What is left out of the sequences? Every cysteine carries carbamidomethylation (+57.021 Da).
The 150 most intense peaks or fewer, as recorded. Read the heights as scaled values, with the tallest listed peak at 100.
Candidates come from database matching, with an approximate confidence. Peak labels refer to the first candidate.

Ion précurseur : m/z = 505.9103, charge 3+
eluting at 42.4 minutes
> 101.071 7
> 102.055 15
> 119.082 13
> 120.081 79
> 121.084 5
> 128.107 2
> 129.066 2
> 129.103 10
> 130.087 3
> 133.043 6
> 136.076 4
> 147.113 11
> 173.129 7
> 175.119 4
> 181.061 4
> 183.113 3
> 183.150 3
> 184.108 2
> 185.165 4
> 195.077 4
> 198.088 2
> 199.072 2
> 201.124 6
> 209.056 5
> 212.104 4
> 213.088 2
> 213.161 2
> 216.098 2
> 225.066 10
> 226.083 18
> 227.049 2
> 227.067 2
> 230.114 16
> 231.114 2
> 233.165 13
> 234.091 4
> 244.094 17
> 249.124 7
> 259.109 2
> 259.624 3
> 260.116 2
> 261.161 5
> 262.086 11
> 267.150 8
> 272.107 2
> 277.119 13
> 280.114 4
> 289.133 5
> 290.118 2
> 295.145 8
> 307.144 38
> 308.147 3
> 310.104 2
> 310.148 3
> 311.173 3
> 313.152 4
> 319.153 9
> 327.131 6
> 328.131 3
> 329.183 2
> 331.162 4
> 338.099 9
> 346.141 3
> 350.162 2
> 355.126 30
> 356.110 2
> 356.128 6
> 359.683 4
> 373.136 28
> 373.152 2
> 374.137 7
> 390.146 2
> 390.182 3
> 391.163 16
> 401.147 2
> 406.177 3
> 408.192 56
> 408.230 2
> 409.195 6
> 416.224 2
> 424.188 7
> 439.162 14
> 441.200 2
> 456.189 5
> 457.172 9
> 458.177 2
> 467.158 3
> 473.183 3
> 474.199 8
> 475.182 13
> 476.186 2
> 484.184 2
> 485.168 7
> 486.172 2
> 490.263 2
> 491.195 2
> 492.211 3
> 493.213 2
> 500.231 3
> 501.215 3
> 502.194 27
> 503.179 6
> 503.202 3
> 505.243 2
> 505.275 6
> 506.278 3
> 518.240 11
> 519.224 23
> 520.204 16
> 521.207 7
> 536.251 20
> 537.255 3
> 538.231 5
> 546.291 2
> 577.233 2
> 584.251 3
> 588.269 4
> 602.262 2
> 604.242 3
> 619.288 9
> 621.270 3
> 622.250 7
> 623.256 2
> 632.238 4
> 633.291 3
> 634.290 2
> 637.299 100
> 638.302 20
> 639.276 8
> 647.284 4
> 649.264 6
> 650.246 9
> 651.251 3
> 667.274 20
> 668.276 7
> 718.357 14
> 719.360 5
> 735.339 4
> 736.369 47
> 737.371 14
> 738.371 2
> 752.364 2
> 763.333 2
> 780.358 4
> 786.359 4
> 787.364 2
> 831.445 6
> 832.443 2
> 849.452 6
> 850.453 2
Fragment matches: 147.113 y1 +K, 307.144 y2 +C, 408.192 y3 +T, 536.251 y4 +Q, 637.299 y5 +T, 319.153 y5^2, 736.369 y6 +V, 849.452 y7 +I, 244.094 b2 +EN, 373.136 b3 +E, 520.204 b4 +F, 667.274 b5 +F, 780.358 b6 +I, 129.103 y1-H2O, 130.087 y1-NH3, 289.133 y2-H2O, 290.118 y2-NH3, 390.182 y3-H2O, 391.163 y3-NH3, 518.240 y4-H2O, 519.224 y4-NH3, 259.624 y4-H2O^2, 260.116 y4-NH3^2, 619.288 y5-H2O, 310.148 y5-H2O^2, 718.357 y6-H2O, 359.683 y6-H2O^2, 831.445 y7-H2O, 416.224 y7-H2O^2, 226.083 b2-H2O, 227.067 b2-NH3, 355.126 b3-H2O, 356.110 b3-NH3, 502.194 b4-H2O, 503.179 b4-NH3, 649.264 b5-H2O, 650.246 b5-NH3, 763.333 b6-NH3, 102.055 a1, 216.098 a2, 492.211 a4, 639.276 a5, 752.364 a6, 500.231 precursor-NH3^3, 173.129 int(VT-CO), 183.113 int(VT-H2O), 185.165 int(IV-CO), 201.124 int(VT), 212.104 int(TQ-H2O), 213.161 int(IV), 230.114 int(TQ), 233.165 int(FI-CO), 234.091 int(TC-CO), 249.124 int(EF-CO), 259.109 int(EF-H2O), 261.161 int(FI), 262.086 int(TC), 267.150 int(FF-CO), 277.119 int(EF), 295.145 int(FF), 311.173 int(VTQ-H2O), 313.152 int(TQT-H2O), 329.183 int(VTQ), 331.162 int(TQT), 390.146 int(QTC), 406.177 int(EFF-H2O), 408.230 int(FFI), 424.188 int(EFF), 491.195 int(TQTC), 538.231 int(NEFF), 101.071 immonium Q, 120.081 immonium F, 133.043 immonium C(cam), 121.084 immonium F iso1, 308.147 y2 iso1, 356.128 b3-H2O iso1, 374.137 b3 iso1, 409.195 y3 iso1, 503.202 b4-H2O iso1, 521.207 b4 iso1, 537.255 y4 iso1, 638.302 y5 iso1, 651.251 b5-NH3 iso1, 668.276 b5 iso1, 719.360 y6-H2O iso1, 737.371 y6 iso1, 738.371 y6 iso2, 832.443 y7-H2O iso1, 850.453 y7 iso1
Candidate: ENEFFIVTQTCK, confident, 99%
Mods: only the fixed ones | Chemical formula: C67H102N16O22S | Mass error: +1.0 ppm | Intensity explained: 80% | Bond coverage: 10 of 11 | Protein match: Kininogen-1 (Kng1, O08677) | Location: 115-126 | Protein's organism: Mus musculus | Precursor neutral mass: 1514.709 Da

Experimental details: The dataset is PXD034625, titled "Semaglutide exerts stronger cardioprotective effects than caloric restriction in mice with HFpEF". The sample under study is from Mus musculus. Sample conditions: material: blood plasma. Digestion enzyme: trypsin. Fragmented by HCD.